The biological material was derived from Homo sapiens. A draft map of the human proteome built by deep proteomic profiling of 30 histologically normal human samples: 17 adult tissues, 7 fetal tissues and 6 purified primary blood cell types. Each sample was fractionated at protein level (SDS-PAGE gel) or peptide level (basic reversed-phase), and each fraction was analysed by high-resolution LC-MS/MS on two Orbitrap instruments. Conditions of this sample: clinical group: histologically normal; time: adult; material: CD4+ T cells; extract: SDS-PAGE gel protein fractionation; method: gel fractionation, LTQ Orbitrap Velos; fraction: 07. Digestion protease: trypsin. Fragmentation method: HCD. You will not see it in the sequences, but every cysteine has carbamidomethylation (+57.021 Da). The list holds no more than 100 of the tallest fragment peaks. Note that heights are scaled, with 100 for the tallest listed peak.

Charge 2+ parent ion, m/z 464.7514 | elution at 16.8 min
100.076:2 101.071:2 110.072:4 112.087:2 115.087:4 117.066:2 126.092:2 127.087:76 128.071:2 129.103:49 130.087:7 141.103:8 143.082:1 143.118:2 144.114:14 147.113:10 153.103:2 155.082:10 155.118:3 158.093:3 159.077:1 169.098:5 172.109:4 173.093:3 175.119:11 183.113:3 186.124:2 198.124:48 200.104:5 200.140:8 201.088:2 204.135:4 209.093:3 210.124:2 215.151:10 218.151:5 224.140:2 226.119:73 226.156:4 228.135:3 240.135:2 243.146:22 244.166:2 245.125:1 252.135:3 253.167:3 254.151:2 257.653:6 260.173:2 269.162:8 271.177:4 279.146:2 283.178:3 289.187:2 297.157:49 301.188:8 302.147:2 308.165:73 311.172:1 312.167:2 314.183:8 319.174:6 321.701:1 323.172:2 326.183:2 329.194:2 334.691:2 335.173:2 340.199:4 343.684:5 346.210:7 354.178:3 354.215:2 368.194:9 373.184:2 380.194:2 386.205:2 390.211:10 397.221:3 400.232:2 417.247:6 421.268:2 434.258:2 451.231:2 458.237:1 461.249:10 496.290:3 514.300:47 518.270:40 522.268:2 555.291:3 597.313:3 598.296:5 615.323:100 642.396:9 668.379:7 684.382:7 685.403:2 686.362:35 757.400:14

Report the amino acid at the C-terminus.
Arginine, symbol R.

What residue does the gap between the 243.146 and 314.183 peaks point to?
Gap 71.037: alanine (A), residue mass 71.037.

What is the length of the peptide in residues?
The peptide is 10 residues long.

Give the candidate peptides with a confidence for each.
[+43.0058]-KAAPGAAGSR - 0.98

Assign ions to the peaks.
112.09 [Imm-R-NH3]; 115.09 [internal AA-CO]; 127.09 [internal PG-CO]; 141.10 [internal AP-CO]; 143.08 [internal AA]; 144.11 [a1]; 155.08 [internal PG]; 158.09 [y1-NH3]; 169.10 [internal AP]; 172.11 [b1]; 175.12 [y1]; 200.10 [internal GAA]; 215.15 [a2]; 226.12 [b2-NH3]; 240.14 [internal AAP]; 243.15 [b2]; 245.13 [y2-NH3]; 297.16 [b3-NH3]; 302.15 [y3-NH3]; 308.17 [y7^2]; 314.18 [b3]; 319.17 [y3]; 335.17 [y8-NH3^2]; 343.68 [y8^2]; 354.18 [internal PGAAG]; 373.18 [y4-NH3]; 390.21 [y4]; 451.23 [b5-NH3]; 461.25 [y5]; 518.27 [y6]; 522.27 [b6-NH3]; 597.31 [y7-H2O]; 598.30 [y7-NH3]; 615.32 [y7]; 686.36 [y8]; 757.40 [y9]